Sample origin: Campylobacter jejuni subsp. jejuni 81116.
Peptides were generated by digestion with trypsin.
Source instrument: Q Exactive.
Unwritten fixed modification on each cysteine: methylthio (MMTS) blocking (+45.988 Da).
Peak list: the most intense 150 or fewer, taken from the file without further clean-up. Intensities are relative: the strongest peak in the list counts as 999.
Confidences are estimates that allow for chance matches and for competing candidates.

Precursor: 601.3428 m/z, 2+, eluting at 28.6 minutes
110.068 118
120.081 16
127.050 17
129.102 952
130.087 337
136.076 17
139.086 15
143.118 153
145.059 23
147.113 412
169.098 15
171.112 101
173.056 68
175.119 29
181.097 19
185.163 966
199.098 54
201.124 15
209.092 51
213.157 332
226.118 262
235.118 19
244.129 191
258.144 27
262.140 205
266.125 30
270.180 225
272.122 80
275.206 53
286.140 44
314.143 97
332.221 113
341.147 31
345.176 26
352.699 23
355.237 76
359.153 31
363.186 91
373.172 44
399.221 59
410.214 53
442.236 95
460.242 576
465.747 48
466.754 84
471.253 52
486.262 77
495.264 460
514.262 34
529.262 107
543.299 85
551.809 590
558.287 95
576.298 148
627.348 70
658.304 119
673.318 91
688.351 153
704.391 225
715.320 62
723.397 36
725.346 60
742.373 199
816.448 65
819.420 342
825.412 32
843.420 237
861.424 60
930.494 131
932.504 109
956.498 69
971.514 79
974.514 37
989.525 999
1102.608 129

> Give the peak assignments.
y1 at 147.11, y2 at 275.21, y5 at 576.30, y6 at 704.39, y6++ at 352.70, y7 at 819.42, y7++ at 410.21, y8 at 932.50, y8++ at 466.75, y9 at 989.53, y9++ at 495.26, y10 at 1102.61, y10++ at 551.81, b2 at 213.16, b3 at 270.18, y1-H2O at 129.10, y1-NH3 at 130.09, y5-H2O at 558.29, y9-H2O at 971.51, y9-H2O++ at 486.26, y10-NH3++ at 543.30, b7-H2O at 723.40, a2 at 185.16, LG-CO internal at 143.12, LG internal at 171.11, DK internal at 244.13, GLD internal at 286.14, DKD internal at 359.15, KDE internal at 373.17, LGLD internal at 399.22

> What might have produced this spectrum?
#1 VLGLDKDEGKK - 0.99
Probable second peptide in the scan: DGVNKIDPTDK, 2+, precursor 601.31. Ions: b2 at 173.06, y2 at 262.14, b3 at 272.12, y3 at 363.19, y4 at 460.24, b5 at 514.26, b6 at 627.35, y6 at 688.35, b7 at 742.37, y7 at 816.45, y8 at 930.49